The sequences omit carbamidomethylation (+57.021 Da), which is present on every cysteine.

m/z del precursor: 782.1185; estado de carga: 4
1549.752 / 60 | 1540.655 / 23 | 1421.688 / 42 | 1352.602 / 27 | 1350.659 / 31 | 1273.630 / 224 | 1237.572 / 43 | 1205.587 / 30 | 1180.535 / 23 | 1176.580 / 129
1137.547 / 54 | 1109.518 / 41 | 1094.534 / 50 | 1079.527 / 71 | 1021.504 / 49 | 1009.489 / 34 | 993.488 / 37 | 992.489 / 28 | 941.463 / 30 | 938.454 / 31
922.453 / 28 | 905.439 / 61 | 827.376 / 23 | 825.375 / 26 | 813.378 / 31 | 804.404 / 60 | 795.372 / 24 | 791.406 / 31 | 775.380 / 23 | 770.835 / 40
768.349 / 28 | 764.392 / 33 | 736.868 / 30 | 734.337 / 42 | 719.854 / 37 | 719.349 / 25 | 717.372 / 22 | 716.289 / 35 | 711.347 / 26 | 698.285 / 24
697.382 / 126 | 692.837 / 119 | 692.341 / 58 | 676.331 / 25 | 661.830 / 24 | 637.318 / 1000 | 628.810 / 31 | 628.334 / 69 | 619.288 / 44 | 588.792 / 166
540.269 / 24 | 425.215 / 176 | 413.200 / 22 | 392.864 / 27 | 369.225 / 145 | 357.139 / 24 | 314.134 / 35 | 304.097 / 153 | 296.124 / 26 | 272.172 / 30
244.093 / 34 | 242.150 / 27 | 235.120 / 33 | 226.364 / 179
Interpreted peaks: y2 at 272.172, y3 at 369.225, y7 at 717.372, y8 at 804.404, y10 at 992.489, y11 at 1079.527, y11++ at 540.269, y12 at 1176.580, y12++ at 588.792, y12+++ at 392.864, y13 at 1273.630, y13++ at 637.318, y13+++ at 425.215, y15++ at 736.868, y23++ at 1205.587, y27+++ at 941.463, b3 at 304.097, b7 at 716.289, b14 at 1540.655, b14++ at 770.835, b15++ at 827.376, y13-NH3++ at 628.810, y14-H2O++ at 692.341, y14-NH3++ at 692.837, b7-H2O at 698.285, int PH at 235.120, int AGL at 242.150, int PDT-H2O at 296.124, int PDT at 314.134, int PHFWEA at 768.349
Assignment: MGDPDTVPHFWEAGLAQPPSSTSGGPHPPR
Match probability: 90%
Modified residues: none; Formula: C138H201N39O43S; Monoisotopic mass: 3124.4461 Da; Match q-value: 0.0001; Organism: Homo sapiens; Neutral mass: 3124.445 Da; Stretches of unproven order: M1-D3, P4-V7, P8-G14, A16-Q17, S21-T22, G24-H27, P29-R30

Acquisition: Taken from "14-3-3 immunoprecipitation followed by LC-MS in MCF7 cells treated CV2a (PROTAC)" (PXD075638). This sample is of Homo sapiens origin. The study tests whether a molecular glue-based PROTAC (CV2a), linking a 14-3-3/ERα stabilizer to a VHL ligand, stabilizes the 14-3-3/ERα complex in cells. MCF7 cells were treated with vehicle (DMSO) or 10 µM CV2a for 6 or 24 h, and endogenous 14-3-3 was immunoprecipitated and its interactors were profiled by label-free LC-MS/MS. Conditions of this sample: strain: MCF7; material: cells; extract: pan-14-3-3 immunoprecipitation. Digested with trypsin. Acquisition: HCD on Orbitrap Exploris 480.